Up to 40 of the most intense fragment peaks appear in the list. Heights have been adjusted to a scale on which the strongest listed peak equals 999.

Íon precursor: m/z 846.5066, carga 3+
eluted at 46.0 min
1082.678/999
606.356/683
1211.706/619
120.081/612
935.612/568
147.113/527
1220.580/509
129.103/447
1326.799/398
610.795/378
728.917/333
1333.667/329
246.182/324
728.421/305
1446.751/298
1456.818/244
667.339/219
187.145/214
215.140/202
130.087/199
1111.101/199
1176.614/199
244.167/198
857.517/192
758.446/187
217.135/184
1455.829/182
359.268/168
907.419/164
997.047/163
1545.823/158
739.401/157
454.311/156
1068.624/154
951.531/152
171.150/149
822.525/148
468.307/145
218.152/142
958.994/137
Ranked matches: {"VGLVRPVTLFPFPEKVLQDLAAK": "90%"}
Modifications: none | Calculated monoisotopic mass: 2536.4781 Da | Matched intensity: 62% | Backbone bonds with an ion: 9 of 22 | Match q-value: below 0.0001 | From protein: Pyruvate flavodoxin/ferredoxin oxidoreductase, thiamine diP-binding domain protein (DVU_3349, Q725S5) | Protein positions: 280-302 | Species: Nitratidesulfovibrio vulgaris
Peak assignments: b10 = 1082.678, y11^2+ = 606.356, y11 = 1211.706, imm. F = 120.081, b9 = 935.612, y1 = 147.113, a2 = 129.103, b12 = 1326.799, y13^2+ iso1 = 728.917, y13^2+ = 728.421, internal-TL-CO = 187.145, internal-TL = 215.140, y1-NH3 = 130.087, y8 = 857.517, y7 = 758.446, y13 = 1455.829, b19^2+ = 1068.624, b8 = 822.525, b9^2+ = 468.307, y2 = 218.152

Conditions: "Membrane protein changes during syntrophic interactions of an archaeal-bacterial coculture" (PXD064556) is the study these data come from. Organisms in this study: Nitratidesulfovibrio vulgaris str. Hildenborough and Methanococcus maripaludis S2. Sample details: material: whole cells; medium: CCMA medium, anaerobic, 37 °C; time: stationary phase. The sample was digested using trypsin. Acquired on Orbitrap Exploris 480 with HCD.